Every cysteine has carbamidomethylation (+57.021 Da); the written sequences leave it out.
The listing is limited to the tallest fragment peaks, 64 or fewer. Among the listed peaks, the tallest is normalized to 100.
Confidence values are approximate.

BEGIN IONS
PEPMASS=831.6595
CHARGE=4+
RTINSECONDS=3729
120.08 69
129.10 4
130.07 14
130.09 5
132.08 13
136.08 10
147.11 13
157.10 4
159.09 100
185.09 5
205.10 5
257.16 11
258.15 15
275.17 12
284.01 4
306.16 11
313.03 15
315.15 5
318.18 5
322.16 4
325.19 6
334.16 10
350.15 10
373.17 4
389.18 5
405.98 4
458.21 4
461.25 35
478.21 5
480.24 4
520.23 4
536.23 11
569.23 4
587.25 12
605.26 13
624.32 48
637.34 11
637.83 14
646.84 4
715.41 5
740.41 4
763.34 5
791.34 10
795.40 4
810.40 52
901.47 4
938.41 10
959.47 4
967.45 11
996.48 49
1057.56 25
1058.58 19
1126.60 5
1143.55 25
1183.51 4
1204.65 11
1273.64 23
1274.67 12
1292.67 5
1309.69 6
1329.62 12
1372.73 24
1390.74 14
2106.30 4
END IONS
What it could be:
* FGIFIHWGVFSVPSFGSEWFWWYWQK (0.99)
Monoisotopic mass: 3322.5858 Da | Precursor mass error: +7.0 ppm | Share of listed intensity explained: 80% | Protein match: Plasma alpha-L-fucosidase (FUCA2, Q9BTY2) | Position in protein: 55-80 | Taxon: Homo sapiens
Fragment assignments: 147.11 = y1, 275.17 = y2, 461.25 = y3, 624.32 = y4, 810.40 = y5, 996.48 = y6, 1143.55 = y7, 1329.62 = y8, 967.45 = y14^2+, 205.10 = b2, 318.18 = b3, 715.41 = b6, 901.47 = b7, 1057.56 = b9, 1204.65 = b10, 1390.74 = b12, 129.10 = y1-H2O, 130.09 = y1-NH3, 257.16 = y2-H2O, 258.15 = y2-NH3, 1273.64 = b11-H2O, 637.34 = b11-H2O^2+, 1372.73 = b12-H2O, 157.10 = internal-GV, 185.09 = internal-PS, 306.16 = internal-WF-CO, 315.15 = internal-WQ, 322.16 = internal-WY-CO, 334.16 = internal-WF, 350.15 = internal-WY, 373.17 = internal-WW, 389.18 = internal-PSFG, 478.21 = internal-YWQ, 480.24 = internal-HWGV, 520.23 = internal-WFW, 536.23 = internal-WWY, 605.26 = internal-PSFGSE, 120.08 = imm. F, 136.08 = imm. Y, 159.09 = imm. W, 637.83 = b11-H2O^2+ isotope

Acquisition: The origin of the sample is Homo sapiens. Proteins were cut into peptides with trypsin. Fragmentation technique: HCD.